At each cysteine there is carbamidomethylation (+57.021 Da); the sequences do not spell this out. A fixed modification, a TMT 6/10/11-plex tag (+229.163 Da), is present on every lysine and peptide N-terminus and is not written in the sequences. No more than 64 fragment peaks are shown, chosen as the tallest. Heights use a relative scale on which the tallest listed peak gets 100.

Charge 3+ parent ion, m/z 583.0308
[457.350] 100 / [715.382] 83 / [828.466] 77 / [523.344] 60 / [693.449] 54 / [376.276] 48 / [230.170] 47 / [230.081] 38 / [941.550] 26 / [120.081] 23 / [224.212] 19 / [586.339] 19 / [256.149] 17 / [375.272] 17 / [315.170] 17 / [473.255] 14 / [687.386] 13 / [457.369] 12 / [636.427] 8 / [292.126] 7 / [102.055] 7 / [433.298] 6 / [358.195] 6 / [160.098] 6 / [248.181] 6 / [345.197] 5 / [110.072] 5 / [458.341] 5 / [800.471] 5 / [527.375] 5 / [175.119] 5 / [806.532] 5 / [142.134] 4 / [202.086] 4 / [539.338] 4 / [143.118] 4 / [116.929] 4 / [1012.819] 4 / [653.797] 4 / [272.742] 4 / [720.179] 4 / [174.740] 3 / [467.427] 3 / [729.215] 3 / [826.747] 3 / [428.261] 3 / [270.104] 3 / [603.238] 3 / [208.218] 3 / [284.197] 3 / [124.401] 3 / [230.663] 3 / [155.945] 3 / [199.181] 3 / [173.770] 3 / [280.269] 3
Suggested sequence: DQLELLLGLFK (0.99)
Monoisotopic mass: 1746.0697 Da
Error: +0.5 ppm
Share of listed intensity explained: 59%
Bonds covered: 10 of 10
Species: Mus musculus
Precursor neutral mass: 1746.071 Da
Fragment matches: [(102.06, "imm E"), (120.08, "imm F"), (230.17, "whole tag"), (284.20, "int(LLG)"), (345.20, "b1"), (376.28, "y1"), (473.26, "b2"), (523.34, "y2"), (586.34, "b3"), (636.43, "y3"), (687.39, "a4"), (693.45, "y4"), (715.38, "b4"), (800.47, "a5"), (806.53, "y5"), (828.47, "b5"), (941.55, "b6")]

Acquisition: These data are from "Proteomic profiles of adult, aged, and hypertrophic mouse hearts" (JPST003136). Organism(s): Mus musculus. Recorded for this sample: strain: C57BL/6J; material: heart left ventricle. Proteolysis was carried out with trypsin. MS/MS on Q Exactive, fragmentation by HCD.